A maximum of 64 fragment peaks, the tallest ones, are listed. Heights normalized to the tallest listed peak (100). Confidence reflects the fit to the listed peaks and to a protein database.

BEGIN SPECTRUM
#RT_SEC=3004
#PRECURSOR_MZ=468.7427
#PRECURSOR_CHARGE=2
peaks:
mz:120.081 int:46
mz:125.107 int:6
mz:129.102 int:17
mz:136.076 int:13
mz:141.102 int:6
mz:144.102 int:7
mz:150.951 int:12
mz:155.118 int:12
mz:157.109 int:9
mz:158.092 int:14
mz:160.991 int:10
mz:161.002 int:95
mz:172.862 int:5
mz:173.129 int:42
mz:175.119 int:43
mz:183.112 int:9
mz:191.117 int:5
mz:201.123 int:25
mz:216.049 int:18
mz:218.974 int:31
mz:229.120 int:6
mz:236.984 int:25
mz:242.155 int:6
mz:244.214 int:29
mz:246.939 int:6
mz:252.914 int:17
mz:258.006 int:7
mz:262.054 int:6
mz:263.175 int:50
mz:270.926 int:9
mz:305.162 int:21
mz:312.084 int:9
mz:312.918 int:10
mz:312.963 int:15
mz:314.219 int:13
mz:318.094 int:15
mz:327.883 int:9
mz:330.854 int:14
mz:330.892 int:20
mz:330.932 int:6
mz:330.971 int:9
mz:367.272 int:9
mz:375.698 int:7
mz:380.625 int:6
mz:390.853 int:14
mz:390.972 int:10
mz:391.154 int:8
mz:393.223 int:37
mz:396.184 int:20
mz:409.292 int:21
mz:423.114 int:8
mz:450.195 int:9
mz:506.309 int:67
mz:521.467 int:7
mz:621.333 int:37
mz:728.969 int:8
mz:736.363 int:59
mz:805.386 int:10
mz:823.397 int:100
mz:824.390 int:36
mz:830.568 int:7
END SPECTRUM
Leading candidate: LSDDLAFR
How sure: firm, 99%
Alternatives: none found
Modifications: none
Elemental formula: C41H65N11O14
Monoisotopic mass: 935.4712 Da
Precursor mass error: -0.4 ppm
Share of listed intensity explained: 45%
Ions assigned: 175.119 (y1+), 393.223 (y3+), 506.309 (y4+), 621.333 (y5+), 736.363 (y6+), 823.397 (y7+), 201.123 (b2+), 157.109 (y1-H2O+), 158.092 (y1-NH3+), 305.162 (y2-NH3+), 805.386 (y7-H2O+), 183.112 (b2-H2O+), 173.129 (a2+), 229.120 (int. DL), 318.094 (int. SDD), 120.081 (immonium F)

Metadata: Protein digestion was performed with trypsin.